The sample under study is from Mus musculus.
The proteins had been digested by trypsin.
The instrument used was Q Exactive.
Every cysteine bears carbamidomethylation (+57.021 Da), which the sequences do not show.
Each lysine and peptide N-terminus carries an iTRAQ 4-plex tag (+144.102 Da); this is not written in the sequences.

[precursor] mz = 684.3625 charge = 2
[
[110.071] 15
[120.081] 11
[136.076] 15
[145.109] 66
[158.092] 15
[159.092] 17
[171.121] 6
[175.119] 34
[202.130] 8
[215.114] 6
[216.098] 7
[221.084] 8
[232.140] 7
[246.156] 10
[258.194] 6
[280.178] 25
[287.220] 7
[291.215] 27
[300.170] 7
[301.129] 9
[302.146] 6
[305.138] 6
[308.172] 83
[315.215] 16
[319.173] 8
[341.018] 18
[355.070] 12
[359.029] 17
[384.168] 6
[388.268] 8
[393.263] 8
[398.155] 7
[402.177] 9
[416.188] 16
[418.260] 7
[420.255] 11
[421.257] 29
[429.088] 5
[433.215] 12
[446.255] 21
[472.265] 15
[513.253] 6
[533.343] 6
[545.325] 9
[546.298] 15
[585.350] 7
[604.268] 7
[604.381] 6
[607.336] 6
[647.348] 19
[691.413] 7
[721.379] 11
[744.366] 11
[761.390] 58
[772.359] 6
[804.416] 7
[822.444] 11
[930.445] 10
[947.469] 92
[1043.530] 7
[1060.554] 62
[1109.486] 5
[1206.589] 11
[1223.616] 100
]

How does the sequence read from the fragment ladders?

Precursor m/z = 684.3625, charge = 2+, neutral mass = 1366.710 Da.

y ions in order from the C-terminus, measured from water plus a proton (19.018):
y1 175.119: +156.101 = R
y2 232.140: +57.021 = G
y3 319.173: +87.033 = S
y4 433.215: +114.042 = N
y5 546.298: +113.083 = L/I
y6 647.348: +101.050 = T
y7 761.390: +114.042 = N
y8 947.469: +186.079 = W
y9 1060.554: +113.085 = L/I
Step from the last y ion to MH+: 307.16 = Y with the terminal +144.10

b ladder, read from the N-terminal end, beginning with a proton (1.007):
b1 308.172: +307.165 = Y with the terminal +144.10
b2 421.257: +113.085 = L/I
b3 607.336: +186.079 = W
b4 721.379: +114.043 = N

Matched to YIWNTLNSGR, 1366.712 Da calc. These steps cannot tell L from I.

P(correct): 0.99
Ion assignments: imm. Y = 136.076, intact tag = 145.109, y1-NH3+ = 158.092, imm. W = 159.092, y1+ = 175.119, y2-NH3+ = 215.114, int(NT) = 216.098, y2+ = 232.140, a1+ = 280.178, int(IW) = 300.170, int(WN) = 301.129, y3-NH3+ = 302.146, b1+ = 308.172, y3+ = 319.173, int(WNT-H2O) = 384.168, a2+ = 393.263, int(WNT) = 402.177, y4-NH3+ = 416.188, b2+ = 421.257, y4+ = 433.215, y5+ = 546.298, b3+ = 607.336, y6+ = 647.348, b4+ = 721.379, y7-NH3+ = 744.366, y7+ = 761.390, b5-H2O+ = 804.416, y8-NH3+ = 930.445, y8+ = 947.469, y9-NH3+ = 1043.530, y9+ = 1060.554